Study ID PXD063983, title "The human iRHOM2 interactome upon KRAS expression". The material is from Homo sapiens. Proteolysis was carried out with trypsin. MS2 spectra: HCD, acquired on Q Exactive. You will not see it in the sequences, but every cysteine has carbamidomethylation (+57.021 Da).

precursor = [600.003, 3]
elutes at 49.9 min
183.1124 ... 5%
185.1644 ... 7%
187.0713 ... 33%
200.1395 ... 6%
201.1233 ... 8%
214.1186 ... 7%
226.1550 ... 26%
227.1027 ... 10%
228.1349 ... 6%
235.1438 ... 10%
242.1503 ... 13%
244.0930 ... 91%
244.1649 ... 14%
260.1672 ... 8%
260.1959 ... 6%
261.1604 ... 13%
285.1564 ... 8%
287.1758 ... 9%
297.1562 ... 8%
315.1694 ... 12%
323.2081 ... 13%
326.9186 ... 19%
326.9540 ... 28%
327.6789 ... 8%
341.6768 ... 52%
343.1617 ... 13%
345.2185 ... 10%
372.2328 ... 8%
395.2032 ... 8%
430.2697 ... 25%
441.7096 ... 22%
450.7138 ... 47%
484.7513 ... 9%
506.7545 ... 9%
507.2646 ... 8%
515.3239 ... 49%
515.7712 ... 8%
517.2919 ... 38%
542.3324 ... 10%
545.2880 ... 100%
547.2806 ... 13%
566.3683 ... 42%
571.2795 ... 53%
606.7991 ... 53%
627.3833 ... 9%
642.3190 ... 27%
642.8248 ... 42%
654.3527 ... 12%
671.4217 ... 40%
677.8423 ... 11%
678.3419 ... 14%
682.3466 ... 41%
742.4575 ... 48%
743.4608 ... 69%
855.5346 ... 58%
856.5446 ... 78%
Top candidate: RMSVAHMSLQAAAALLK
Estimated confidence: firm
Close rivals: none in contention
Modifications: none; Chemical formula: C77H136N24O21S2; Bond coverage: 9 of 16; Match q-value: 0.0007; Protein's organism: Homo sapiens; Precursor neutral mass: 1796.987 Da; Order not shown by the fragments: R1-A5, M7-S8, A14-L15, L16-K17
Matched peaks: internal AAA = 214.1186 | y2 = 260.1959 | internal AAAA = 285.1564 | b6(2+) = 341.6768 | internal SVAH = 395.2032 | b8-H2O(2+) = 441.7096 | b8(2+) = 450.7138 | b9(2+) = 507.2646 | a5 = 517.2919 | b5 = 545.2880 | b10(2+) = 571.2795 | b11(2+) = 606.7991 | b12(2+) = 642.3190 | b12(2+) M+1 = 642.8248 | y13-NH3(2+) = 654.3527 | b13(2+) = 677.8423 | b13(2+) M+1 = 678.3419 | b6 = 682.3466
Probably co-isolated: DAGVIAGLNVLR (2+), giving b2 = 187.0713 | b3 = 244.0930 | b4 = 343.1617 | y6 = 671.4217 | y7 = 742.4575